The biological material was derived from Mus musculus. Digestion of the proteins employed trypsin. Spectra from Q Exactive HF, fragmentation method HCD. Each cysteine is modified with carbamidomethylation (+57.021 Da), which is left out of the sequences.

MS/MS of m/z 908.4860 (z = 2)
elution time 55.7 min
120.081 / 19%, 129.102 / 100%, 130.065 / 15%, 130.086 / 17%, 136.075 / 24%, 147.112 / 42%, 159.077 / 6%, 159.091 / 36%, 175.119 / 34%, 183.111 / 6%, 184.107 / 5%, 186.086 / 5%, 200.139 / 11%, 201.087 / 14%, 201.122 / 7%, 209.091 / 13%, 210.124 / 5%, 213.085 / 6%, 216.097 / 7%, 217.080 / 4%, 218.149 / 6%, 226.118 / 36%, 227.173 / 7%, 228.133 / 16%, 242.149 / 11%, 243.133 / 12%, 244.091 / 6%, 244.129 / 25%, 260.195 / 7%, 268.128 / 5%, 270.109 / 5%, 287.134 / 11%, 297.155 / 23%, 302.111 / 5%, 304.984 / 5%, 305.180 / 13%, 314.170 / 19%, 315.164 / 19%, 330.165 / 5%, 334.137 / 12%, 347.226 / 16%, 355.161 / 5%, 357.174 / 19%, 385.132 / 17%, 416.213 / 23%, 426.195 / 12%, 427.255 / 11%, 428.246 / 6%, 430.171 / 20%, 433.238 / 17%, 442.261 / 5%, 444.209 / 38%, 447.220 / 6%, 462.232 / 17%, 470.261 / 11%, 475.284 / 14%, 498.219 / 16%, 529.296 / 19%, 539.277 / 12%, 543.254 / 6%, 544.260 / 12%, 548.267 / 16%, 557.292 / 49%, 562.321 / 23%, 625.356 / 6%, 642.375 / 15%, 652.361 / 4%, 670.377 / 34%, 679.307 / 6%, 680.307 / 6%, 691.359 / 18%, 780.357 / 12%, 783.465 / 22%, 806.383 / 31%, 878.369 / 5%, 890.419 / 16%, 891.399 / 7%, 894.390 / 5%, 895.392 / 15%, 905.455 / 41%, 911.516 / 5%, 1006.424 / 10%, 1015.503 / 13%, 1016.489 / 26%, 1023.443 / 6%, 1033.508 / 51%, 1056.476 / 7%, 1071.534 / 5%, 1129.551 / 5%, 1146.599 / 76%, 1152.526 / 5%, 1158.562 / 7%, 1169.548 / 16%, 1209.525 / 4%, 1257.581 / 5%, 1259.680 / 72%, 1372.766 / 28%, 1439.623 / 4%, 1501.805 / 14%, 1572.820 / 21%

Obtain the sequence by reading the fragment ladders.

For precursor m/z 908.4860 and charge 2+: neutral mass 1814.957 Da.

The y-ion series, read from the C-terminus, with a start of 19.018 (water plus a proton):
y1 147.112: +128.094 = K
y2 260.195: +113.083 = L/I
y3 347.226: +87.031 = S
y4 475.284: +128.058 = Q
y5 562.321: +87.037 = S
y6 691.359: +129.038 = E
y7 806.383: +115.024 = D
y8 905.455: +99.072 = V
y9 1033.508: +128.053 = Q
y10 1146.599: +113.091 = L/I
y11 1259.680: +113.081 = L/I
y12 1372.766: +113.086 = L/I
y13 1501.805: +129.039 = E
From the end of the y ladder to the whole peptide (MH+): 314.16 = a gap (could be K + W, in either order)

The b series is read from the N-terminus and starts from a proton (1.007):
b2 244.129: +243.122 = a gap (could be D + K, or R + S, in either order)
b3 315.164: +71.035 = A
b4 444.209: +129.045 = E
b5 557.292: +113.083 = L/I
b6 670.377: +113.085 = L/I
b7 783.465: +113.088 = L/I
b8 911.516: +128.051 = Q

Partial sequence: {243.122}AELLLQVDESQSLK. L = Leu or Ile.

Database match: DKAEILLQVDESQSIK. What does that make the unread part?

Gap 243.122 -> DK (243.122)
Its calculated mass is 1814.963 Da, and the precursor gives 1814.957.

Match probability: 99%
What each peak is: 147.112 is y1, 260.195 is y2, 347.226 is y3, 475.284 is y4, 562.321 is y5, 691.359 is y6, 806.383 is y7, 905.455 is y8, 1033.508 is y9, 1146.599 is y10, 1259.680 is y11, 1372.766 is y12, 1501.805 is y13, 1572.820 is y14, 244.129 is b2, 315.164 is b3, 444.209 is b4, 557.292 is b5, 670.377 is b6, 783.465 is b7, 911.516 is b8, 129.102 is y1-18, 130.086 is y1-17, 1015.503 is y9-18, 1016.489 is y9-17, 1129.551 is y10-17, 226.118 is b2-18, 297.155 is b3-18, 426.195 is b4-18, 539.277 is b5-18, 652.361 is b6-18, 416.213 is a4, 529.296 is a5, 642.375 is a6, 183.111 is int SI-18, 200.139 is int KA, 201.087 is int AE, 201.122 is int SI, 216.097 is int SQ, 217.080 is int ES, 227.173 is int IL, 228.133 is int QV, 242.149 is int LQ, 243.133 is int EI, 314.170 is int AEI, 427.255 is int AEIL, 442.261 is int KAEI